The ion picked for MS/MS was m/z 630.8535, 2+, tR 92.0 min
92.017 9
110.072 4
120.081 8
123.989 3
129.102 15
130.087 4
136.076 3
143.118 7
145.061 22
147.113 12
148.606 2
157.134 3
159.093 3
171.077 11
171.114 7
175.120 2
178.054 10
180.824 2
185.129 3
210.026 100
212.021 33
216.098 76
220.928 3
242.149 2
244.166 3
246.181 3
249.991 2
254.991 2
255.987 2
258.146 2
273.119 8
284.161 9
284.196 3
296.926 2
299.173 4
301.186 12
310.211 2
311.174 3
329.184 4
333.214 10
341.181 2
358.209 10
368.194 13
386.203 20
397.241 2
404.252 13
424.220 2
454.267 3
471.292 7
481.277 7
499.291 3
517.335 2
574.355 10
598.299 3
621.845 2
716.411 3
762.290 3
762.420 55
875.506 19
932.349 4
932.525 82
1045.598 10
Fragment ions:
y1-H2O 129.10
y1-NH3 130.09
int(LG-CO) 143.12
b2 145.06
y1 147.11
int(AL-CO) 157.13
int(LG) 171.11
int(AL) 185.13
b3 216.10
int(GAL) 242.15
y2 246.18
int(ASV) 258.15
int(LGL) 284.20
int(GALG) 299.17
a4 301.19
b4-H2O 311.17
b4 329.18
y3 333.21
a5 358.21
b5-H2O 368.19
b5 386.20
y4 404.25
a6 471.29
b6-H2O 481.28
b6 499.29
y5 517.34
y6 574.36
prec-H2O++ 621.85
y8 762.42
y9 875.51
y10 932.53
y11 1045.60
Peptide: SGALGLMGGIASVK
P(correct): 99%
Also possible: none
Modified residues: none; Chemical formula: C54H97N15O17S; Precursor mass error: +1.3 ppm; Share of listed intensity explained: 65%; Bonds covered: 11 of 13; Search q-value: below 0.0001; Stretches of unproven order: S1-G2, M7-G8

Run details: Digestion protease: trypsin. What were the spectra measured on? Q Exactive.